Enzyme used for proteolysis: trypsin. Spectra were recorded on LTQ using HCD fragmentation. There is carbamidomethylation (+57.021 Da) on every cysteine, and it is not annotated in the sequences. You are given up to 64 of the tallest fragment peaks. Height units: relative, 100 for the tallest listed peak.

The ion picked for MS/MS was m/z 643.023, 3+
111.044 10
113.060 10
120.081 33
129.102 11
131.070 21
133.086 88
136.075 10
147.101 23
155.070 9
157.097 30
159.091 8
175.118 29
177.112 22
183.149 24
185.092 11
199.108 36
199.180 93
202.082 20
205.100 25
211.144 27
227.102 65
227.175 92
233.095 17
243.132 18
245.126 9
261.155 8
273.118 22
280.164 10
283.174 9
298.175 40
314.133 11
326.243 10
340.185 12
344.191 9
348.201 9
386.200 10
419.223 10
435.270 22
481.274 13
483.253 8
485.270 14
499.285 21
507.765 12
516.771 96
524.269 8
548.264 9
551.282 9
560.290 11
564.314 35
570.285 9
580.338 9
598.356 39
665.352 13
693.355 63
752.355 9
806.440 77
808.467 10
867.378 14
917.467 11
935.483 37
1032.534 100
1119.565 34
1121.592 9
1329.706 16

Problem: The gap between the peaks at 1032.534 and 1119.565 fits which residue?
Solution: Gap: 87.031 | Match: serine (S) | Residue mass: 87.032

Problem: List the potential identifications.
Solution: {"LLVSGGAPLSPEIEEFLR": "99%"}

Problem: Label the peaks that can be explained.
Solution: 120.081 is imm. F, 157.097 is internal SP-CO, 175.118 is y1, 183.149 is internal PL-CO, 185.092 is internal SP, 199.108 is internal PE-CO, 199.180 is a2, 202.082 is internal SGG, 211.144 is internal PL, 227.102 is internal PE, 227.175 is b2, 243.132 is internal EI, 273.118 is internal SGGA, 280.164 is internal PLS-H2O, 298.175 is internal PLS, 314.133 is internal SPE, 326.243 is b3, 340.185 is internal PEI, 435.270 is y3, 507.765 is y8-H2O++, 516.771 is y8++, 524.269 is internal PLSPE, 551.282 is y9-H2O++, 560.290 is y9++, 564.314 is y4, 580.338 is b7-H2O, 598.356 is b7, 665.352 is y11++, 693.355 is y5, 806.440 is y6, 917.467 is y7-H2O, 935.483 is y7, 1032.534 is y8, 1119.565 is y9, 1329.706 is y11
Apparently also in the isolation window: TMLELLNQLDGFEASNK [z=3] - 233.095 is b2, 261.155 is y2, 419.223 is y4, 548.264 is y5, 752.355 is y7, 867.378 is y8